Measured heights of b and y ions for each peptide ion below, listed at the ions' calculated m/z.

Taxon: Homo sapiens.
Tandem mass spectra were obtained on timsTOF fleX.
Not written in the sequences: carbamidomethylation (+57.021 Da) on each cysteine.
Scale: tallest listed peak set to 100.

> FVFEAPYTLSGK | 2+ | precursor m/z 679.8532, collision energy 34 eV
668.361 20.63 [y6]
765.414 15.87 [y7]
836.451 15.87 [y8]
955.456 36.50 [b8]
965.494 100.00 [y9]
1068.540 68.26 [b9]
1112.562 95.21 [y10]
1211.631 63.48 [y11]

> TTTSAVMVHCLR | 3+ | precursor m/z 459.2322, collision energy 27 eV
544.747 100.00 [b10 2+]
601.289 24.13 [b11 2+]
815.401 63.23 [y6]
914.470 57.47 [y7]
985.507 96.53 [y8]
1072.539 26.44 [y9]

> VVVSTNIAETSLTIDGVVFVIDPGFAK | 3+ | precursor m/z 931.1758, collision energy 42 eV
846.472 100.00 [y8]
913.499 66.65 [b9]
993.540 90.72 [y9]
1014.547 75.93 [b10]
1092.609 77.78 [y10]

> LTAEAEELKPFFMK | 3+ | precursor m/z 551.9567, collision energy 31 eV
520.286 31.08 [y8 2+]
669.343 14.87 [y5]
684.847 14.87 [y11 2+]
744.341 68.90 [b7]
797.438 60.79 [y6]
857.425 90.53 [b8]
910.522 100.00 [y7]
1039.564 74.32 [y8]
1168.607 60.79 [y9]

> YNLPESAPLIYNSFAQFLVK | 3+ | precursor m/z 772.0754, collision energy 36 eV
617.293 20.90 [b5]
704.325 27.69 [b6]
705.429 15.26 [y6]
775.362 24.29 [b7]
852.498 22.03 [y7]
872.415 27.12 [b8]
939.530 23.73 [y8]
962.514 48.02 [y17 2+]
985.499 100.00 [b9]
1019.056 29.37 [y18 2+]
1053.573 79.10 [y9]
1098.583 16.38 [b10]

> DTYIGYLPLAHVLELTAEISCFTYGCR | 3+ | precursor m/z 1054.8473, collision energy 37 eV
963.381 18.54 [y7]
1000.522 100.00 [b18 2+]
1050.413 32.25 [y8]
1057.064 39.53 [b19 2+]
1169.072 77.44 [y20 2+]
1343.699 33.86 [b12]

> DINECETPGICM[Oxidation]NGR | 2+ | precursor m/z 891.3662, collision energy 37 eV
862.325 14.49 [b7]
920.408 95.65 [y8]
959.378 43.48 [b8]
1016.399 31.88 [b9]
1021.455 100.00 [y9]
1129.483 47.83 [b10]

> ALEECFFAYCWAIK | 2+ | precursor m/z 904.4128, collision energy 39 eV
840.407 7.87 [y6]
897.381 55.13 [b7]
911.444 100.00 [y7]
968.418 7.87 [b8]
1058.513 47.24 [y8]
1131.482 25.20 [b9]
1205.581 34.64 [y9]

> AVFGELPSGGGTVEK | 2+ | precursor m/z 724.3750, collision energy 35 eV
831.421 100.00 [y9]
858.436 19.30 [b9]
915.457 45.61 [b10]
944.505 36.84 [y10]
1073.547 24.56 [y11]
1130.569 36.84 [y12]

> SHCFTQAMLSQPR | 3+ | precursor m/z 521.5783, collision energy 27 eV
538.736 42.16 [b9 2+]
582.252 100.00 [b10 2+]
646.282 59.03 [b11 2+]
832.341 14.45 [b7]
930.483 26.51 [y8]
963.381 73.49 [b8]
1076.465 69.87 [b9]

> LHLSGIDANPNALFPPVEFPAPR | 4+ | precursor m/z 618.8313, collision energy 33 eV
736.399 24.10 [b7]
815.441 16.87 [y7]
912.494 65.04 [y8]
921.479 14.45 [b9]
1009.547 84.33 [y9]
1011.526 66.26 [y19 2+]
1156.615 100.00 [y10]
1203.612 61.43 [b12]

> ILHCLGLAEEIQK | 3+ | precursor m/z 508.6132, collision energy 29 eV
625.334 37.67 [b11 2+]
807.455 15.94 [b7]
830.462 14.49 [y7]
878.492 72.46 [b8]
887.483 78.27 [y8]
1007.534 15.94 [b9]
1136.577 100.00 [b10]
1160.598 65.23 [y10]

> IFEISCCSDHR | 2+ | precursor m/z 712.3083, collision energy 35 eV
834.298 69.87 [y6]
921.330 47.00 [y7]
1034.414 62.65 [y8]
1112.439 14.45 [b9]
1163.457 100.00 [y9]

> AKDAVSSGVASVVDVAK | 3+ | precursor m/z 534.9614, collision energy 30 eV
659.336 20.17 [b7]
815.426 26.61 [b9]
886.463 9.68 [b10]
887.520 21.78 [y9]
944.541 92.72 [y10]
973.495 100.00 [b11]
1031.573 34.67 [y11]
1072.563 58.89 [b12]
1118.605 62.11 [y12]
1288.711 39.53 [y14]